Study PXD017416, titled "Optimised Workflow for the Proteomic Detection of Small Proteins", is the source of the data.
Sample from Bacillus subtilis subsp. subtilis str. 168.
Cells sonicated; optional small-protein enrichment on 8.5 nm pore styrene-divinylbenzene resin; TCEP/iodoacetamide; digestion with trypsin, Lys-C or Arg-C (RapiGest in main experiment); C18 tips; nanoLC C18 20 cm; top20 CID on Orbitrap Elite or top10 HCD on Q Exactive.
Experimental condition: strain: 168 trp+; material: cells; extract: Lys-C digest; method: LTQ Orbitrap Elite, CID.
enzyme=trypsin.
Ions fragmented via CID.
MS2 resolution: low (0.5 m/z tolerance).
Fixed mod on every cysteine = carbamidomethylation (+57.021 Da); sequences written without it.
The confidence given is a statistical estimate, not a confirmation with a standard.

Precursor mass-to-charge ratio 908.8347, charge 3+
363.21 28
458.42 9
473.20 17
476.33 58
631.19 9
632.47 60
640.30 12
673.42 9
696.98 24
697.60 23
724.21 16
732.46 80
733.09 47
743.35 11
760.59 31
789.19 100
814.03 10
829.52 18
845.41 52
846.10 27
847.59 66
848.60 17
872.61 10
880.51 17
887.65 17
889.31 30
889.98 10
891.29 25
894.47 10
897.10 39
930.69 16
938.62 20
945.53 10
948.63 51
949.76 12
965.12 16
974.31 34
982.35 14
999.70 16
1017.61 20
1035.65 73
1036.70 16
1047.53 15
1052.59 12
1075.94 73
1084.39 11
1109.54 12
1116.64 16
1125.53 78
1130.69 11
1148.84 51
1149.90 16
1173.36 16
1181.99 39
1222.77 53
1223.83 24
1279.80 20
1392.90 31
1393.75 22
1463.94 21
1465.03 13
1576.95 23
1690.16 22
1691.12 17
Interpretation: [+43.0058]-SNEVPRVLNGLGIAIISTSQGVLTDK, tentative, 50%
Ions assigned: 363.21 -> y3, 476.33 -> y4, 632.47 -> y6, 760.59 -> y7, 847.59 -> y8, 948.63 -> y9, 1035.65 -> y10, 1148.84 -> y11, 894.47 -> y18^2+, 473.20 -> b4, 938.62 -> b8, 1052.59 -> b9, 1109.54 -> b10, 1222.77 -> b11, 1279.80 -> b12, 1392.90 -> b13, 696.98 -> b13^2+, 1463.94 -> b14, 732.46 -> b14^2+, 1576.95 -> b15, 789.19 -> b15^2+, 1690.16 -> b16, 845.41 -> b16^2+, 889.31 -> b17^2+, 1047.53 -> b20^2+, 1075.94 -> b21^2+, 1125.53 -> b22^2+, 1181.99 -> b23^2+, 458.42 -> y4-H2O, 829.52 -> y8-H2O, 1017.61 -> y10-H2O, 1130.69 -> y11-H2O, 974.31 -> b19-H2O^2+, 930.69 -> b18-H2O^2+ or y9-H2O, 848.60 -> y8 13C, 949.76 -> y9 13C, 1036.70 -> y10 13C, 1149.90 -> y11 13C, 1223.83 -> b11 13C, 1393.75 -> b13 13C, 1465.03 -> b14 13C, 1691.12 -> b16 13C